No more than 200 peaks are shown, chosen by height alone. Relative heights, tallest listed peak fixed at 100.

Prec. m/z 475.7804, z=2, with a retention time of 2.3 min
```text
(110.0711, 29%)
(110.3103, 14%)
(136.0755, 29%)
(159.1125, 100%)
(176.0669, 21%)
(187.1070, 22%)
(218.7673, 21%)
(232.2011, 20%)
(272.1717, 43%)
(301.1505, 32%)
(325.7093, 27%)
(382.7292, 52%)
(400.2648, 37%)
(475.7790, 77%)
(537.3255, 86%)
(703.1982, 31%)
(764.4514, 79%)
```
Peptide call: SVNLHKPR
Reliability: 0.99
Next best: none
PTMs: none
Theoretical neutral mass: 949.5457 Da
Precursor error: +0.5 ppm
Backbone bonds with an ion: 5 of 7
Neutral mass: 949.546 Da
Peaks accounted for: 272.1717 = y2; 400.2648 = y3; 537.3255 = y4; 325.7093 = y5(2+); 764.4514 = y6; 382.7292 = y6(2+); 187.1070 = b2; 301.1505 = b3; 159.1125 = a2; 475.7790 = precursor(2+); 110.0711 = imm(H)

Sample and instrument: Digestion was done with trypsin. The spectra were recorded on Orbitrap Fusion Lumos.